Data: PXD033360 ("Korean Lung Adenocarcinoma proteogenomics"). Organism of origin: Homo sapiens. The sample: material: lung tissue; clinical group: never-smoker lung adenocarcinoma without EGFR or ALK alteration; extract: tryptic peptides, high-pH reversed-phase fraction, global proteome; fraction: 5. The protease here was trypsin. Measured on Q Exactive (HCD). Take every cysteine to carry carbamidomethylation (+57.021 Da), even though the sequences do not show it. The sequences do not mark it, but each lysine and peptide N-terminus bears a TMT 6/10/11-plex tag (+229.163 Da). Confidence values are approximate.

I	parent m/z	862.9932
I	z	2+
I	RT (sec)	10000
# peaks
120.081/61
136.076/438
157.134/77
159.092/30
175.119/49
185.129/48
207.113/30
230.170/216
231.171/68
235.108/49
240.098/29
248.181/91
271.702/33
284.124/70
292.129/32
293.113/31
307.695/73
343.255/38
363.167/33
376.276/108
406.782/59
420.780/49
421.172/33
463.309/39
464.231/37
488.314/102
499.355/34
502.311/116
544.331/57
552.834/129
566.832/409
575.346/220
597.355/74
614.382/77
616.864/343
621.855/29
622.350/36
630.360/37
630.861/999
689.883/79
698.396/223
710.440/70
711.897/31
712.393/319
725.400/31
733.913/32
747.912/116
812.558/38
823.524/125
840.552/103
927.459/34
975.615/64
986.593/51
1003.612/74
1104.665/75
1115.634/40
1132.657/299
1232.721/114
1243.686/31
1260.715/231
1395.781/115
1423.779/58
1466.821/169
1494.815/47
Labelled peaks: y2 +IV at 231.17, b1 +I at 343.26, b2 +R at 499.36, b3 +D at 614.38, b5 +LL at 840.55, b6 +Y at 1003.61, b6²⁺ at 502.31, b7 +E at 1132.66, b7²⁺ at 566.83, b8 +Q at 1260.72, b8²⁺ at 630.86, b9 +Y at 1423.78, b9²⁺ at 712.39, b10 +A at 1494.82, b10²⁺ at 747.91, b3-NH3 at 597.36, b4-NH3 at 710.44, b5-NH3 at 823.52, b6-NH3 at 986.59, b7-NH3 at 1115.63, b8-NH3 at 1243.69, b8-H2O²⁺ at 621.86, b8-NH3²⁺ at 622.35, a5 at 812.56, a6 at 975.62, a7 at 1104.67, a8 at 1232.72, a9 at 1395.78, a10 at 1466.82, int(AI-CO) at 157.13, int(AI) at 185.13, int(YA-CO) at 207.11, int(YA) at 235.11, int(QY) at 292.13, int(YE) at 293.11, int(QYA) at 363.17, int(YEQ) at 421.17, imm Y at 136.08, tag ion at 230.17
Ranked matches:
- IRDLLYEQYAIV (very high)
Modifications: only the fixed ones; Elemental formula: C78[13C]4H130N17[15N]O22; Error: +0.4 ppm; Protein's organism: Homo sapiens; Order not shown by the fragments: I11-V12